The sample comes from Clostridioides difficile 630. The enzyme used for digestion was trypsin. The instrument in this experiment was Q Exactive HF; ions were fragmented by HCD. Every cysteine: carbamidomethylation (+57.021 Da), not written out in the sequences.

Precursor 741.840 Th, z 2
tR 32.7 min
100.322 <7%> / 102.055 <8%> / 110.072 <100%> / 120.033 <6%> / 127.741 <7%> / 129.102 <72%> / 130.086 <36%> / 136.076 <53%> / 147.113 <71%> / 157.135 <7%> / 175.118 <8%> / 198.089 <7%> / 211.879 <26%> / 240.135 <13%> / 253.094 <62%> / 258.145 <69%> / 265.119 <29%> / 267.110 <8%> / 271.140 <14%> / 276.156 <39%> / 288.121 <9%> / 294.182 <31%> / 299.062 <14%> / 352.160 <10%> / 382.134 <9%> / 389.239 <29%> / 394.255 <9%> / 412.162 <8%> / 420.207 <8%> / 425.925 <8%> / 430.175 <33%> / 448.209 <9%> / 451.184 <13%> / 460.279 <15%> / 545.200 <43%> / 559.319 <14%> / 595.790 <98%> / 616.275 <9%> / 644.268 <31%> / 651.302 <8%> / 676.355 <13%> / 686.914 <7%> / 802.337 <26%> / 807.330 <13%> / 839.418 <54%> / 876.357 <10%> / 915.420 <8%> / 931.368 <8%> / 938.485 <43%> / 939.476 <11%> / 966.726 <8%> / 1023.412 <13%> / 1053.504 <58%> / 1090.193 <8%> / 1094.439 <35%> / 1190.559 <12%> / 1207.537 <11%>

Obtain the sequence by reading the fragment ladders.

For the precursor at m/z 741.840 in charge state 2+, the neutral mass is 1481.665 Da.

The y ions, taken from the C-terminus, build up from water plus a proton (19.018):
y1 147.113: +128.095 = K
y2 276.156: +129.043 = E
y3 389.239: +113.083 = L/I
y4 460.279: +71.040 = A
y6 676.355: +216.076 = a gap that could be D + T, or E + S
y7 839.418: +163.063 = Y
y8 938.485: +99.067 = V
y9 1053.504: +115.019 = D
y10 1190.559: +137.055 = H
From the last y ion to the whole peptide (MH+): 292.11 = a gap that could be E + Y

The b ladder begins at 1.007 (a proton) and is read from the N-terminus:
b 430.175: +429.168 = an unread stretch
b 545.200: +115.025 = D
b 644.268: +99.068 = V
b 807.330: +163.062 = Y
b 1023.412: +216.082 = a gap that could be D + T, or E + S
b 1094.439: +71.027 = A
b 1207.537: +113.098 = L/I
Step from the last b ion to MH+ less water: 257.13 = a gap that could be A + W, or E + K

Together the steps give <gap 292.11>HDVY<gap 216.082>ALEK, with each open stretch written as its mass. Each L may be isoleucine.

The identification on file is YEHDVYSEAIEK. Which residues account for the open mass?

YE weighs 292.106, for the gap of 292.11.
SE weighs 216.075, for the gap of 216.082.
Peptide mass: 1481.667 Da (calculated).

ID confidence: 0.99
Explained peaks:
mz,ion
147.113,y1
276.156,y2
389.239,y3
460.279,y4
676.355,y6
839.418,y7
420.207,y7 2+
938.485,y8
1053.504,y9
1190.559,y10
595.790,y10 2+
430.175,b3
545.200,b4
644.268,b5
807.330,b6
1023.412,b8
1094.439,b9
1207.537,b10
129.102,y1-H2O
130.086,y1-NH3
258.145,y2-H2O
651.302,y11-H2O 2+
412.162,b3-H2O
876.357,b7-H2O
265.119,a2
616.275,a5
253.094,int. HD
267.110,int. EH
288.121,int. SEA
352.160,int. HDV
382.134,int. EHD
451.184,int. YSEA
102.055,immonium E
110.072,immonium H
136.076,immonium Y